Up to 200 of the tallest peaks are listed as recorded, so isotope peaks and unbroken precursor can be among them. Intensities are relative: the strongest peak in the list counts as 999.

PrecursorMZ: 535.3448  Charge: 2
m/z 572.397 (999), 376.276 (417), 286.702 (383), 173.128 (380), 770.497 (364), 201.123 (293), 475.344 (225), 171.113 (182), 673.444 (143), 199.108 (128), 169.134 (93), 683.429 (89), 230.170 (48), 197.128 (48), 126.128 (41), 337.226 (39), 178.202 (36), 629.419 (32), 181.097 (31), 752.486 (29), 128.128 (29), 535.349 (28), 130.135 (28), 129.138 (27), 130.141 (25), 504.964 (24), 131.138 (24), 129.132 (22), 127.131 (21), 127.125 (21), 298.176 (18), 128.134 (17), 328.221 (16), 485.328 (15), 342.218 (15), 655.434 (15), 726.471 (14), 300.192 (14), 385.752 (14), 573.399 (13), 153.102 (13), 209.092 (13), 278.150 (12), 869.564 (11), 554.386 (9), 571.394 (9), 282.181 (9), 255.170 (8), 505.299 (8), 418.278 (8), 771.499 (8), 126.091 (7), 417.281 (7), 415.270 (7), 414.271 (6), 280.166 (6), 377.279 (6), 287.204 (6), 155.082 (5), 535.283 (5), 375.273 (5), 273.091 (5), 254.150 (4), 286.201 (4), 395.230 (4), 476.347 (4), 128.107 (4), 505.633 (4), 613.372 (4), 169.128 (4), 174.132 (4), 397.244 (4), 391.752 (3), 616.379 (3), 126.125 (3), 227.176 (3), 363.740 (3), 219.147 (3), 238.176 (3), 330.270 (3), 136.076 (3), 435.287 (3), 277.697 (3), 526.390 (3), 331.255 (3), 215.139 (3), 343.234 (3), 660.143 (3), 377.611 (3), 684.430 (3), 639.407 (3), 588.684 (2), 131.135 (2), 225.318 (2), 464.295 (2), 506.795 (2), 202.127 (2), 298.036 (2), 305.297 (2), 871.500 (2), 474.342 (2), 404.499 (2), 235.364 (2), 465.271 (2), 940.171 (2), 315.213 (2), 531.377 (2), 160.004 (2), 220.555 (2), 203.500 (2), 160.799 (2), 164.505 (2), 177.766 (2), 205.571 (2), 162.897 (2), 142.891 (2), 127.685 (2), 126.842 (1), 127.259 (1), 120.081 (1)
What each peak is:
ion	m/z
reporter ion	126.13
reporter ion	126.13
reporter ion	127.13
reporter ion	127.13
reporter ion	128.13
reporter ion	128.13
reporter ion	129.13
reporter ion	129.14
reporter ion	130.14
reporter ion	130.14
reporter ion	131.14
reporter ion	131.14
internal VP-CO	169.13
internal PT-CO	171.11
a2	173.13
a2 M+1	174.13
internal PT-H2O	181.10
internal VP	197.13
internal PT	199.11
b2	201.12
b2 M+1	202.13
intact tag	230.17
internal VPT-H2O	280.17
b3-H2O	282.18
internal VPT	298.18
b3	300.19
y4-H2O²⁺	328.22
y4²⁺	337.23
y1	376.28
y1 M+1	377.28
y5²⁺	385.75
internal VPTP	395.23
b4	397.24
y6²⁺	435.29
y2	475.34
y2 M+1	476.35
y3-H2O	554.39
y3	572.40
y3 M+1	573.40
y4-H2O	655.43
y4	673.44
y5-H2O	752.49
y5	770.50
y5 M+1	771.50
y6	869.56
Best match: SIVPTPVK(+229.16), probability 99%
Modified residues: a TMT 6/10/11-plex tag on K8
Calculated mass: 1068.6746 Da
Precursor mass error: +0.4 ppm
Matched intensity: 81%
Backbone bonds with an ion: 6 of 7
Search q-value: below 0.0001
Protein: Hydroxymethylglutaryl-CoA lyase, mitochondrial (Hmgcl, P38060)
Location: 49-56
Neutral mass: 1068.675 Da

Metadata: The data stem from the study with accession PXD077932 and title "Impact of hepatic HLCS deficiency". Sample: Mus musculus. The peptides result from digestion with trypsin. Fragmentation was carried out by HCD, with Orbitrap Fusion Lumos as the instrument.